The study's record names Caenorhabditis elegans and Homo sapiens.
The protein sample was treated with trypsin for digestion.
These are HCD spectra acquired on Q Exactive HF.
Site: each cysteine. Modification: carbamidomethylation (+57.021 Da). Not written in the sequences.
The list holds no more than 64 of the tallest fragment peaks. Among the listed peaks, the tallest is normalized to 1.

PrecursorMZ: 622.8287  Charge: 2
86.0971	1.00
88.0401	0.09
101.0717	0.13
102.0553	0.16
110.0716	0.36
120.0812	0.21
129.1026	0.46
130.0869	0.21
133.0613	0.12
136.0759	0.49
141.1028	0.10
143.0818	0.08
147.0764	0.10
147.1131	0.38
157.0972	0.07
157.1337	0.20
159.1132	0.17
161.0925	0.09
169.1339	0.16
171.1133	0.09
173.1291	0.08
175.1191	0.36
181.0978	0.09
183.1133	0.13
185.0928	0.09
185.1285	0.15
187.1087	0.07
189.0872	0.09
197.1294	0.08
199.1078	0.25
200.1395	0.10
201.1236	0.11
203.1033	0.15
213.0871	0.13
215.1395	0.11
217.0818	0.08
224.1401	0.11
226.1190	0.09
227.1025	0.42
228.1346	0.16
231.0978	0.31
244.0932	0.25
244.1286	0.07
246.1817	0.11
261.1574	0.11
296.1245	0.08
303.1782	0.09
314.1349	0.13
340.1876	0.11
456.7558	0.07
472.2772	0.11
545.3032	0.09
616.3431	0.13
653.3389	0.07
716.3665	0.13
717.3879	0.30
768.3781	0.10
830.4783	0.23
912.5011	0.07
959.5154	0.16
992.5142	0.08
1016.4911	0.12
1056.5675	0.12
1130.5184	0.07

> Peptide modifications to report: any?
None.

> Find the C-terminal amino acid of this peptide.
Arginine (R)

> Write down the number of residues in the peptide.
A total of 11 residues.

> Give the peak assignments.
175.12: y1
303.18: y2
545.30: y4
616.34: y5
717.39: y6
830.48: y7
959.52: y8
1056.57: y9
189.09: b2
161.09: a2
296.12: int. SPE-H2O
314.13: int. SPE
340.19: int. PEI
86.10: imm L/I
101.07: imm Q
102.06: imm E

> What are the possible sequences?
TSPEITAIEQR (0.99)

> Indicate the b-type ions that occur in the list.
b2.

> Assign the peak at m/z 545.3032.
Peak m/z 545.3032 -> y4: the last 4 residues (IEQR), charge 1+.

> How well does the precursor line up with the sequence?
The calculated value is m/z 622.8277, and the resulting error is +1.6 ppm.